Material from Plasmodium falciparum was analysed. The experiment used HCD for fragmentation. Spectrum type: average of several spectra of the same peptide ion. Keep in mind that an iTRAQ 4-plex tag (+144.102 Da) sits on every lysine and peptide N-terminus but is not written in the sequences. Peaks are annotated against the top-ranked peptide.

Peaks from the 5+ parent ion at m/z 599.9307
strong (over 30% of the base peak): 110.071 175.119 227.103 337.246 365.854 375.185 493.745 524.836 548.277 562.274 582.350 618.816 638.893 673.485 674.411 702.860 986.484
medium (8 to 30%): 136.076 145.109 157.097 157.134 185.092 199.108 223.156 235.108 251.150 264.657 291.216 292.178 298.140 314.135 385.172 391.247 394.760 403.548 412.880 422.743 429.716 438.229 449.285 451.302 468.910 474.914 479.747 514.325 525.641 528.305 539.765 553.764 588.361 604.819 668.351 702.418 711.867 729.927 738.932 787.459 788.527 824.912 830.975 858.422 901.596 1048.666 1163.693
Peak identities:
110.071,imm. H
145.109,intact tag
157.097,internal-SP-CO
175.119,y(1)
185.092,internal-SP
199.108,internal-PE-CO
223.156,internal-HL-CO
227.103,internal-PE
251.150,internal-HL
264.657,b(3)++
292.178,b(1)
298.140,internal-PEA
314.135,internal-SPE
337.246,y(4)++
375.185,b(8)+++
385.172,internal-SPEA
391.247,b(2)
394.760,y(5)++
412.880,b(9)+++
429.716,b(6)++
451.302,y(6)++
474.914,b(11)+++
493.745,b(7)++
524.836,y(7)++
528.305,b(3)
553.764,b(8)-NH3++
562.274,b(8)++
582.350,y(8)++
618.816,b(9)++
638.893,y(9)++
668.351,b(10)++
673.485,y(4)
674.411,y(10)++
702.860,b(11)-H2O++
711.867,b(11)++
729.927,y(11)-H2O++
738.932,y(11)++
787.459,y(12)++
824.912,b(13)++
830.975,y(13)++
858.422,b(6)
901.596,y(6)
986.484,b(7)
1048.666,y(7)
1163.693,y(8)
Call: FVHSENQHLVSPEALDFLDKLLR
Reliability: 0.99
Mods: only the fixed ones; Theoretical neutral mass: 2994.6171 Da; Intensity explained: 78%; Order not fixed by the main ion series: S4-N6, K20-L22